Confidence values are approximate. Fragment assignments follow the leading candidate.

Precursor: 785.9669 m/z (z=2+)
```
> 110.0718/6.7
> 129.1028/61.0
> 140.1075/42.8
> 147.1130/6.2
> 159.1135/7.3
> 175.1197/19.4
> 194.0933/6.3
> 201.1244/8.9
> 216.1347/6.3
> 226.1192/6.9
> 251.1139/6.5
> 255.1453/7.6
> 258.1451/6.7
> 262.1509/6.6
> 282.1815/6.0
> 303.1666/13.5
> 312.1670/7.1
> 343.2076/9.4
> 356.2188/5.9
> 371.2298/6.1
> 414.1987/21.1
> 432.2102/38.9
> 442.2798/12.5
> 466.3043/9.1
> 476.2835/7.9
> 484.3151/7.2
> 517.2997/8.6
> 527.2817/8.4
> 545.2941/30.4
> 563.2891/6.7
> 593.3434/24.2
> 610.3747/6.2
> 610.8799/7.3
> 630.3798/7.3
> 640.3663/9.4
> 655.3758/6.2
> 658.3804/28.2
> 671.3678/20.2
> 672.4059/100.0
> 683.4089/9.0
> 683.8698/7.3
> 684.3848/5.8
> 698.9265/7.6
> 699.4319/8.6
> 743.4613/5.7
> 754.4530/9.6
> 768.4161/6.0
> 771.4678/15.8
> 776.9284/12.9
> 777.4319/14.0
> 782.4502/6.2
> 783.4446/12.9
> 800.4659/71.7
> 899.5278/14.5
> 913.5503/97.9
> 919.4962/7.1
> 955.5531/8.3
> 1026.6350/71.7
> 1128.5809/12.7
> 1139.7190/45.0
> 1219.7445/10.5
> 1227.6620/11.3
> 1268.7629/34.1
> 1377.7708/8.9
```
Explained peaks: 175.1197 = y_1, 201.1244 = int VT, 216.1347 = int SK, 226.1192 = int QP, 258.1451 = int KE, 262.1509 = y_2, 303.1666 = b_3, 356.2188 = int ELL, 371.2298 = int KEL, 414.1987 = b_4-H2O, 432.2102 = b_4, 476.2835 = y_4, 484.3151 = int KELL, 517.2997 = a_5, 527.2817 = b_5-H2O, 545.2941 = b_5, 630.3798 = a_6, 640.3663 = b_6-H2O, 655.3758 = y_6-NH3, 658.3804 = b_6, 672.4059 = y_6, 698.9265 = y_12++, 699.4319 = y_12++ iso1, 771.4678 = b_7, 782.4502 = y_7-H2O, 783.4446 = y_7-NH3, 800.4659 = y_7, 899.5278 = b_8, 913.5503 = y_8, 1026.6350 = y_9, 1139.7190 = y_10, 1268.7629 = y_11
Ranking:
  SSKELLLQPVTISR | 0.90
Mods: none; Error: +6.5 ppm; Matched intensity: 66%; From protein: Actin-related protein 2/3 complex subunit 4 (ARPC4, P59998); Location: 42-55; Species: Homo sapiens; Neutral mass: 1569.919 Da; Order not fixed by the main ion series: P9-V10, T11-I12

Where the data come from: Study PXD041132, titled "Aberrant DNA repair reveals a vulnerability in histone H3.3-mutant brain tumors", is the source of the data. This one is from Homo sapiens. Experimental condition: strain: U2OS; material: cells (histone gel bands from total extract). Proteins were digested with trypsin. Acquisition details: instrument Q Exactive HF, fragmentation HCD.